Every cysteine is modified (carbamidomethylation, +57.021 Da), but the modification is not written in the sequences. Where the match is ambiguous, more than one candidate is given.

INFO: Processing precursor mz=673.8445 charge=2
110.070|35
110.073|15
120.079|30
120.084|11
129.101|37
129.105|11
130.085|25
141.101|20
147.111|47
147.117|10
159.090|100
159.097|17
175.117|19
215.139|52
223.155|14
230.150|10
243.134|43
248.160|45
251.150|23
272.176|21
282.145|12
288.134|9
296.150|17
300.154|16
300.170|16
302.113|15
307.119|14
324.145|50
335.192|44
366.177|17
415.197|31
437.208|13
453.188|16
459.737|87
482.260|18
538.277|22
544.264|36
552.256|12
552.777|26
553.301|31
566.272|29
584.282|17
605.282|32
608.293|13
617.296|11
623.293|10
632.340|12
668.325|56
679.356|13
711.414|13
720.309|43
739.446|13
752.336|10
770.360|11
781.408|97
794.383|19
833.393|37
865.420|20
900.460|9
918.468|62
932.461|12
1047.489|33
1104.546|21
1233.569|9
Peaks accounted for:
110.07	H immonium
120.08	F immonium
129.10	y1-H2O
130.09	y1-NH3
147.11	y1
159.09	W immonium
215.14	a2
223.16	internal HL-CO
230.15	y2-H2O
243.13	b2
248.16	y2
251.15	internal HL
296.15	internal WH-CO
300.15	internal LN[+0.9840]A
324.15	internal WH
335.19	y3
366.18	internal HLN[+0.9840]
453.19	internal EWH
459.74	y8²⁺
482.26	y4
538.28	a4
544.26	y9-NH3²⁺
552.26	internal WHLN[+0.9840]
552.78	y9²⁺
553.30	y5
566.27	b4
608.29	y10-H2O²⁺
617.30	y10²⁺
668.33	y6
679.36	b5
781.41	y7
794.38	b6
865.42	b7
900.46	y8-H2O
918.47	y8
1104.55	y9
Peptide: IEWHLN[+0.9840]AFSTK [secure, 99%]
Chemical formula: C63H91N15O18; Theoretical neutral mass: 1345.6667 Da; Mass error: +5.8 ppm; Bond coverage: 10 of 10; Protein: Collagen alpha-1(XIV) chain (COL14A1, Q05707); Protein positions: 208-218; Precursor neutral mass: 1345.674 Da; Order taken from the database: none

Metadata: The biological material was derived from Homo sapiens. Experimental condition: clinical group: histologically normal; time: adult; material: ovary; extract: basic reversed-phase peptide fractionation; method: basic reversed-phase fractionation, LTQ Orbitrap Elite; fraction: 21. Proteolysis: trypsin. Dissociation method: HCD.